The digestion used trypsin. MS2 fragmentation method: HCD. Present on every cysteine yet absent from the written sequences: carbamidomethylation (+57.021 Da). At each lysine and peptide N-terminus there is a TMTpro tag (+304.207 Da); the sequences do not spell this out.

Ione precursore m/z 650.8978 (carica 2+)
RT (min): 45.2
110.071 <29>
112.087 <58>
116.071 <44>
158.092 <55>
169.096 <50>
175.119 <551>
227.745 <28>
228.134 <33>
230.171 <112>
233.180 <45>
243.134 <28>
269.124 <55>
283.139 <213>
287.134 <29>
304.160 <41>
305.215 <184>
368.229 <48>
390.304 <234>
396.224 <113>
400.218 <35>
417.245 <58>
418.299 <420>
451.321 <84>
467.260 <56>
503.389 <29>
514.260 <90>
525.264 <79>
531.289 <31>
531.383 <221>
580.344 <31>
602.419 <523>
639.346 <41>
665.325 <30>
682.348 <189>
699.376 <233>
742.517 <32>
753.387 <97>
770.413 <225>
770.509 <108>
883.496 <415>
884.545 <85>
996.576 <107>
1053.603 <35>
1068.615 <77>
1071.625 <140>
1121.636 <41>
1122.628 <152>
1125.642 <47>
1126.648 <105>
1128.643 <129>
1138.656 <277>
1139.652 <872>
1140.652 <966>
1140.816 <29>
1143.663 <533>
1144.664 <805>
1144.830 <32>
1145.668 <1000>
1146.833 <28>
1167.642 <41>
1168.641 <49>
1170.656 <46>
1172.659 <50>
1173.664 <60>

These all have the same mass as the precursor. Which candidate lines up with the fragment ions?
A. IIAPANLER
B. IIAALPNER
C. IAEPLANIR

Answer: A

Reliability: 99%
Interpreted peaks:
112.087 → immonium R-NH3
158.092 → y(1)-NH3
175.119 → y(1)
283.139 → PAN internal
287.134 → y(2)-NH3
304.160 → y(2)
305.215 → tag ion
390.304 → a(1)
396.224 → PANL internal
400.218 → y(3)-NH3
417.245 → y(3)
418.299 → b(1)
503.389 → a(2)
514.260 → y(4)-NH3
525.264 → PANLE internal
531.289 → y(4)
531.383 → b(2)
602.419 → b(3)
682.348 → y(6)-NH3
699.376 → y(6)
742.517 → a(5)
753.387 → y(7)-NH3
770.413 → y(7)
770.509 → b(5)
883.496 → y(8)
884.545 → b(6)